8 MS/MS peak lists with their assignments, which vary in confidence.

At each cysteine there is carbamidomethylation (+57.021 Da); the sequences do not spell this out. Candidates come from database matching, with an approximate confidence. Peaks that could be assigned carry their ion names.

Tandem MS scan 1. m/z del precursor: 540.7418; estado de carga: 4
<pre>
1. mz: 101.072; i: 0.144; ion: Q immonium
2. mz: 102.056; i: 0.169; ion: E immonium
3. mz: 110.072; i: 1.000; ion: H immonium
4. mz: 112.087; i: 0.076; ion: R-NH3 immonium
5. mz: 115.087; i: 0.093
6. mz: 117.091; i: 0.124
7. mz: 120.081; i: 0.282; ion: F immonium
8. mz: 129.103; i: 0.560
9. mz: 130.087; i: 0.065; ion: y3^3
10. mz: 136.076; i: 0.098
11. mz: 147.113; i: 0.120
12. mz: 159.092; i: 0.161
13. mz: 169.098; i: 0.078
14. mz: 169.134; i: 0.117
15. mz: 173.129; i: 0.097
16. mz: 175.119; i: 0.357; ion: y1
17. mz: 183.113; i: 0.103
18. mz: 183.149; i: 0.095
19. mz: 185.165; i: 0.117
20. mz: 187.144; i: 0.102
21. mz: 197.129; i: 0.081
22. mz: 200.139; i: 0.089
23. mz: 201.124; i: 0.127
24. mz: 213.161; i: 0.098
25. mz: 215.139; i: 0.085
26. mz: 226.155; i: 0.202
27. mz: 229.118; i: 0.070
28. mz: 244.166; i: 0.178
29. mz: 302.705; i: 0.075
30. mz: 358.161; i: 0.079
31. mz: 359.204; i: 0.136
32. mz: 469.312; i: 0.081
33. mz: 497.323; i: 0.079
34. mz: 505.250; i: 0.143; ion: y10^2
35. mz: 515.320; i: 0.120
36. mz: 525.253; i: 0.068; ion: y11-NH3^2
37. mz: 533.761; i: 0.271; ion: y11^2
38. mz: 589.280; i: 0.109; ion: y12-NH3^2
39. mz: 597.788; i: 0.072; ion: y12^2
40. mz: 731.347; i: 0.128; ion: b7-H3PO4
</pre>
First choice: S[+79.9663]RSFGVDHQGPGHGGESGRR - uncertain; SRS[+79.9663]FGVDHQGPGHGGESGRR - outside chance
From protein: Uncharacterized protein (NCU01297, Q1K7W7)

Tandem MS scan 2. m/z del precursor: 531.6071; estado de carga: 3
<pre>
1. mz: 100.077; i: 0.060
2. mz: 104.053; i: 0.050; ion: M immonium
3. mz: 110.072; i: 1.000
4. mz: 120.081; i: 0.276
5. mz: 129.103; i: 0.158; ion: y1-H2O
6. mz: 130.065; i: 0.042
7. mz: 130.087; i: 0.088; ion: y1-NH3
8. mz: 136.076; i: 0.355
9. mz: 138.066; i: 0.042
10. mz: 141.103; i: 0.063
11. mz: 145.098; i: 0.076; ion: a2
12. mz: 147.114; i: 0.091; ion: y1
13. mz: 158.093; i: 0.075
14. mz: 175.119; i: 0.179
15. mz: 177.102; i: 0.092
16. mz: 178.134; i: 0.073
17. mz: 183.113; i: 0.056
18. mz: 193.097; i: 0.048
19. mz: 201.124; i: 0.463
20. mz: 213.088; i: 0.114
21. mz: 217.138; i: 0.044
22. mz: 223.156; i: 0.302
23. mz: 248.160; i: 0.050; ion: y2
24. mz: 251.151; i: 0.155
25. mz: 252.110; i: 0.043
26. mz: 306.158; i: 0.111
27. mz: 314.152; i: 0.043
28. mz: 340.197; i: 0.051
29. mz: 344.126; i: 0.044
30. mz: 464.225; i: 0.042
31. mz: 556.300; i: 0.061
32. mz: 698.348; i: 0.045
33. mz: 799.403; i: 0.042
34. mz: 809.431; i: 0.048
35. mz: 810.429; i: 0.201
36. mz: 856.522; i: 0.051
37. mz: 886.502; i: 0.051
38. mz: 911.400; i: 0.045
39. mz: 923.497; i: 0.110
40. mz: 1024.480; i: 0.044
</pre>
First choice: ATPDMLGSTGSITITK - uncertain

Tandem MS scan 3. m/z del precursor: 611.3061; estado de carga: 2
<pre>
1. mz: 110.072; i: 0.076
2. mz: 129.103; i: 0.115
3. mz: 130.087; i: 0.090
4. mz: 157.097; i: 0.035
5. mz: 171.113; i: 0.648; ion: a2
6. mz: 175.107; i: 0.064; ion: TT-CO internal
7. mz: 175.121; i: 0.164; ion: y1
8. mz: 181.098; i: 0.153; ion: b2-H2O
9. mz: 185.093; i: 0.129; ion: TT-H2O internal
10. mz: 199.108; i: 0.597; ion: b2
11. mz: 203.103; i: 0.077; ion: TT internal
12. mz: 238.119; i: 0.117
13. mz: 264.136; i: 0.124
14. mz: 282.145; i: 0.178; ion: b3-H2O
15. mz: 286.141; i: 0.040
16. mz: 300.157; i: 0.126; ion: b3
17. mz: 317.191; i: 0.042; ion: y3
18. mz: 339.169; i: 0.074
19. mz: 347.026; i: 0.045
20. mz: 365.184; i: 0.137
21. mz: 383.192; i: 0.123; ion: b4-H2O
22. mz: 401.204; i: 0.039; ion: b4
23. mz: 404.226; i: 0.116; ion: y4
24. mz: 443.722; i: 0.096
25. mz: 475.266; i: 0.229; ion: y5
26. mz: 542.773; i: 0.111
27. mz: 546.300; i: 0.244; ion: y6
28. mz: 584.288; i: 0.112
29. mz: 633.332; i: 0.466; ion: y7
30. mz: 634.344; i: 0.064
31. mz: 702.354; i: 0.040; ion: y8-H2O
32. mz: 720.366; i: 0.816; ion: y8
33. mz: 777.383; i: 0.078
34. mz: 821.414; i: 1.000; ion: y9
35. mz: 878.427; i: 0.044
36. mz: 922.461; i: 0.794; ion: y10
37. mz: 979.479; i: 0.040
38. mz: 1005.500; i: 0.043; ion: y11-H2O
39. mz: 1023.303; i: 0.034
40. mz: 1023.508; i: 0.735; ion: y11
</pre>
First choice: TPTTTSSAASAAR - secure
Elemental formula: C48H84N16O21; From protein: ELK domain-containing protein (NCU04826, Q7S6K9); Stretches of unproven order: T1-P2

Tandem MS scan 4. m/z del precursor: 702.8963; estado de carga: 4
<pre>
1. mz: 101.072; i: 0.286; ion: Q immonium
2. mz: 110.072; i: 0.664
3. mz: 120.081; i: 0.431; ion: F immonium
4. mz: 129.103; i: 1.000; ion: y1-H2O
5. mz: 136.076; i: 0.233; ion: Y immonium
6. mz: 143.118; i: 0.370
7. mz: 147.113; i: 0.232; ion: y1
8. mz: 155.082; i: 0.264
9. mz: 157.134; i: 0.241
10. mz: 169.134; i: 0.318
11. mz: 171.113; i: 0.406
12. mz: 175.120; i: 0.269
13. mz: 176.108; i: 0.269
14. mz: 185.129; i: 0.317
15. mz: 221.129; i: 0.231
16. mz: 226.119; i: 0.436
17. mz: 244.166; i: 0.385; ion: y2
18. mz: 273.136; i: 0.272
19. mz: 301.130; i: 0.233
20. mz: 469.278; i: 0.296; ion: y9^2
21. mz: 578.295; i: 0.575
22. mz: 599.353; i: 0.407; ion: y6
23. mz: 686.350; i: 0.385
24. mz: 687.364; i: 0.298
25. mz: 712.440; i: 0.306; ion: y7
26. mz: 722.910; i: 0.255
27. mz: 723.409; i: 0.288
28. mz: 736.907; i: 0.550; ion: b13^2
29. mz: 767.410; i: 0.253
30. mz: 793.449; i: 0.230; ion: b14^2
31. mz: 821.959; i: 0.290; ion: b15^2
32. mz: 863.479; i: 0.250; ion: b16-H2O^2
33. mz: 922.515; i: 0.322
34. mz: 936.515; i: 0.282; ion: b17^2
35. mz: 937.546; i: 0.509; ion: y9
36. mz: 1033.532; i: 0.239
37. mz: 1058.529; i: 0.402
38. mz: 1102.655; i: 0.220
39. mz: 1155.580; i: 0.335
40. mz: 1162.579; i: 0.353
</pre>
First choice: DRPGSFLYIRPAVIGTQPQLGVQAPK - probable
Elemental formula: C128H206N36O35; From protein: Branched-chain-amino-acid aminotransferase (NCU04292, Q1K779); Stretches of unproven order: D1-V13, T16-Q17, P18-Q19, G21-A24

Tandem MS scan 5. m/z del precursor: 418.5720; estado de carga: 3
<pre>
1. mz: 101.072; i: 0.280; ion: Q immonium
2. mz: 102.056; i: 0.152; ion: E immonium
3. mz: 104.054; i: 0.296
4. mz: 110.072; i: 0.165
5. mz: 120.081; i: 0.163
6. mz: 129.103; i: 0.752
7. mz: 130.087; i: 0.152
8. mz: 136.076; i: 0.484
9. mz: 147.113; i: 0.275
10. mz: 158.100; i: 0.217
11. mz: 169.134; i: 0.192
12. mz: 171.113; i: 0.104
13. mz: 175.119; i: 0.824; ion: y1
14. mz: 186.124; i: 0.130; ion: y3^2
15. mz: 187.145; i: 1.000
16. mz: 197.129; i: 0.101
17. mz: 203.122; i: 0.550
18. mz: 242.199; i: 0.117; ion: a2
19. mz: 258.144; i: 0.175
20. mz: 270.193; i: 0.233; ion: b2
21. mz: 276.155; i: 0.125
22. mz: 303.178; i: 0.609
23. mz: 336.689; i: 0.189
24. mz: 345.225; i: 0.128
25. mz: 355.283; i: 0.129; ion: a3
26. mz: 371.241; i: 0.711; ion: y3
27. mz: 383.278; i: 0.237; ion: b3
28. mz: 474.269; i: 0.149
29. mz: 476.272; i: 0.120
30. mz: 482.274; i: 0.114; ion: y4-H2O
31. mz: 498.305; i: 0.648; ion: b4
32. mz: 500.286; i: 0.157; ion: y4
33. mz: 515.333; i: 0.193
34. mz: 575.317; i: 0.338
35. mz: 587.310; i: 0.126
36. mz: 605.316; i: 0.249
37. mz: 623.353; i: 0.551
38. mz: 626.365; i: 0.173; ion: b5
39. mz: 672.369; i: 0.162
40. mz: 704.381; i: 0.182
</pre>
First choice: RILDQQEPVR - secure
Elemental formula: C53H92N18O17; From protein: RNA polymerase II degradation factor 1 (NCU07282, Q7S985); Stretches of unproven order: R1-I2, P8-V9

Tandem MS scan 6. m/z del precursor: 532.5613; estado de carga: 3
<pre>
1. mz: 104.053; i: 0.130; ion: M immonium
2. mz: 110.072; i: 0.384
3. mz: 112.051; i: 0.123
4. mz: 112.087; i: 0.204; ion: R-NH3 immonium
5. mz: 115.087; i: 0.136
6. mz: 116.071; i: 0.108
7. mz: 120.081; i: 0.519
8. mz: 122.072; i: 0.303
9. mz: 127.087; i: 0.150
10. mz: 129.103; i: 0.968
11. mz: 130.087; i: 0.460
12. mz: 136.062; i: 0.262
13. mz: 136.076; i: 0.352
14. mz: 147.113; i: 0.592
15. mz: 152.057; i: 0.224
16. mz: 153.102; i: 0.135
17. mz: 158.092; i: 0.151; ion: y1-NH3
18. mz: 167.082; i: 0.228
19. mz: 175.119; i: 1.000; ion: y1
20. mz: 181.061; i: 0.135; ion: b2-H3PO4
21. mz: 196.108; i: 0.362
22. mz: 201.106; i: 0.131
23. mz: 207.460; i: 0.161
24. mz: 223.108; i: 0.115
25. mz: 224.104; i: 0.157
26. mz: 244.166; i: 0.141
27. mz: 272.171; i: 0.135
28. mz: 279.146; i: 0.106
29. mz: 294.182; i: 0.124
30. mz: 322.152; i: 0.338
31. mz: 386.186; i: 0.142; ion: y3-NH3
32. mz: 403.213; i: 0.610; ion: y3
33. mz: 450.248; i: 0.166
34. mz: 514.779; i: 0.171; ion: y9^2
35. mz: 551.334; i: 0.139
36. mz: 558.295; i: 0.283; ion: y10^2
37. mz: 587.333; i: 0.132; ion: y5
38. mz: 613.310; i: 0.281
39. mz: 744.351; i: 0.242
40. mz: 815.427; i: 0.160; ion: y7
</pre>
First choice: [-17.0265]-QS[+79.9663]SDSGRPMAIPMR - uncertain; [-17.0265]-QSS[+79.9663]DSGRPMAIPMR - outside chance
From protein: non-specific serine/threonine protein kinase (stk-10, V5IQP2)

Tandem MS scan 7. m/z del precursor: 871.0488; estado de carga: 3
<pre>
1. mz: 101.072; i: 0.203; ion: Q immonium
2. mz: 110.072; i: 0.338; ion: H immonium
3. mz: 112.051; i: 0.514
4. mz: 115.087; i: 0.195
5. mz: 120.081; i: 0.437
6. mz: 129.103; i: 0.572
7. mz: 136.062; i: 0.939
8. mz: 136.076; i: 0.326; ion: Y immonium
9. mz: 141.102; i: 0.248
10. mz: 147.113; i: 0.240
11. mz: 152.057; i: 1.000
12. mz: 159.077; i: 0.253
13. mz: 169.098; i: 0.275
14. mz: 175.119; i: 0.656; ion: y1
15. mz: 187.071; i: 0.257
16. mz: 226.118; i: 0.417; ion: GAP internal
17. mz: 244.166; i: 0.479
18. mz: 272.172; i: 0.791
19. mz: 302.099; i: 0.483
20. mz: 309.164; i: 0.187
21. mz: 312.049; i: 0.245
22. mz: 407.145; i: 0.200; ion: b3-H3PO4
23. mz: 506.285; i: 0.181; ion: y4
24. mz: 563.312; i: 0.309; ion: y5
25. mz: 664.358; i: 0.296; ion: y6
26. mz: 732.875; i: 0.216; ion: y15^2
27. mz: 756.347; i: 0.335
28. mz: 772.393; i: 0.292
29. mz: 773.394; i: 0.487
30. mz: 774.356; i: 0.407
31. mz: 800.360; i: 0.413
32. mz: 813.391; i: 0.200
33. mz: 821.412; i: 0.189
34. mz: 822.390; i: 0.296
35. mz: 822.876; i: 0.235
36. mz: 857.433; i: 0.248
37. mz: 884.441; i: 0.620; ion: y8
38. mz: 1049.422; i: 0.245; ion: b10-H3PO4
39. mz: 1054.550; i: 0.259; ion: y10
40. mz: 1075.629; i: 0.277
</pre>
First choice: S[+79.9663]RT[+79.9663]PMTGQGAPAGGQGIGYTGPPHR - favoured; SRT[+79.9663]PMT[+79.9663]GQGAPAGGQGIGYTGPPHR - outside chance; S[+79.9663]RTPMT[+79.9663]GQGAPAGGQGIGYTGPPHR - outside chance
From protein: RNP domain-containing protein (NCU02404, V5ILJ4)

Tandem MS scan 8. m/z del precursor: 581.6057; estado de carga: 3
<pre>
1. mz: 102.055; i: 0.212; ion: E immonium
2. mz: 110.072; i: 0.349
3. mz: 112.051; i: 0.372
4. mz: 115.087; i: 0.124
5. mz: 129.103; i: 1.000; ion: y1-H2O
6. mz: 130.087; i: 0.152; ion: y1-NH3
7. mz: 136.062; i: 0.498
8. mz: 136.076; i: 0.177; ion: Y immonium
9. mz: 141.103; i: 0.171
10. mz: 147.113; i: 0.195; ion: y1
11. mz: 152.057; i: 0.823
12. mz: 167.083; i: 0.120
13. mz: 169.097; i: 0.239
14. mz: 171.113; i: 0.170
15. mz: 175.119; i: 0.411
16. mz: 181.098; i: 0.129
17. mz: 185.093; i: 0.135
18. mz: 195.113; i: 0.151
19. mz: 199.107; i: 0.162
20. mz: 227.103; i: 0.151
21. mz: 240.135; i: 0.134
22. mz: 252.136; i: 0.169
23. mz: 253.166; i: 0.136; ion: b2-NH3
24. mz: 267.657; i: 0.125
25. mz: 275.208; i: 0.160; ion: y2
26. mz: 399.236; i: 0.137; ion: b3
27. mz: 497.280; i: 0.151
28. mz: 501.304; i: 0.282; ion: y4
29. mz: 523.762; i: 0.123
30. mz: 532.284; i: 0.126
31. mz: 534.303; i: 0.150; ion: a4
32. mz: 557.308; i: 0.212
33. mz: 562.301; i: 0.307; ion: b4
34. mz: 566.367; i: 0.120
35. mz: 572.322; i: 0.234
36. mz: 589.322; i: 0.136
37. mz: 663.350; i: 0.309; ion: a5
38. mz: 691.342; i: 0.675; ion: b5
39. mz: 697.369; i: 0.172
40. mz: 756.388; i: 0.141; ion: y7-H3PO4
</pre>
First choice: IREYEPTGDT[+79.9663]PEKK - probable; IREYEPT[+79.9663]GDTPEKK - outside chance
Elemental formula: C72H116N19O29P; From protein: Kinesin (NCU00927, Q7SFC0); Stretches of unproven order: I1-E3, P6-T10, P11-E12

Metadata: The sample under study is from Neurospora crassa. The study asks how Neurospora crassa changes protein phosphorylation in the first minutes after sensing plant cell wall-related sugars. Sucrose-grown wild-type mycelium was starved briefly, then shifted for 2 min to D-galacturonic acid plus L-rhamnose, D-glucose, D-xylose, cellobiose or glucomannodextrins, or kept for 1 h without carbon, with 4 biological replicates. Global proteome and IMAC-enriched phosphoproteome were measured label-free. Peptides were produced with trypsin as the protease. The spectra were recorded on Q Exactive.